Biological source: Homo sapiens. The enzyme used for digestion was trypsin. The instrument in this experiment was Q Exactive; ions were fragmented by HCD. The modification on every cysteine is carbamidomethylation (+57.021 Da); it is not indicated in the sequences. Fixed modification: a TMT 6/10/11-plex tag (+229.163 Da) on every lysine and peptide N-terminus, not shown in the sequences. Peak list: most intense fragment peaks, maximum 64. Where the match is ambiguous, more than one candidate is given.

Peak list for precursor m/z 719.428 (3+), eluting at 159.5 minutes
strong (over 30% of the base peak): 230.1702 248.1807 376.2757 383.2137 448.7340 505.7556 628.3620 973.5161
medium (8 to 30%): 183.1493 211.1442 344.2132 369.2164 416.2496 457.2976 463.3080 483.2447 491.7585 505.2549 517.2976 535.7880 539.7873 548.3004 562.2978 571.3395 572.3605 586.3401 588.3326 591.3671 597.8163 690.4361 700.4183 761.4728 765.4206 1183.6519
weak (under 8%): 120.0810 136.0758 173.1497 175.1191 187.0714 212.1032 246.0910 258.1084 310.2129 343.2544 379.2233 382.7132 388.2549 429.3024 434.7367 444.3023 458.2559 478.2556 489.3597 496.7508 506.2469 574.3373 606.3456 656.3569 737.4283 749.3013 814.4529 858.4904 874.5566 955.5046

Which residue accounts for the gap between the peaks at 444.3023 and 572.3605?
The interval measures 128.0582 and matches glutamine (Q), residue mass 128.0586.

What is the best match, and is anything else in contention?
ITQQGTDPLVLAVQSK
Estimated confidence: 0.99

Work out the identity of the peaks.
230.1702 -> tag ion | 310.2129 -> internal-PLV | 343.2544 -> b1 | 376.2757 -> y1 | 444.3023 -> b2 | 463.3080 -> y2 | 572.3605 -> b3 | 574.3373 -> y3-17 | 591.3671 -> y3 | 690.4361 -> y4 | 700.4183 -> b4 | 761.4728 -> y5 | 858.4904 -> b6 | 874.5566 -> y6 | 955.5046 -> b7-18 | 973.5161 -> b7 | 1183.6519 -> b9

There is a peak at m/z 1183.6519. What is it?
What appears at m/z 1183.6519 is b9, namely the first 9 residues (ITQQGTDPL), charge 1+.

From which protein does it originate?
Actin filament-associated protein 1 (AFAP1, Q8N556), residues 219 to 234.

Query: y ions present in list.
y1, y2, y3, y4, y5 and y6.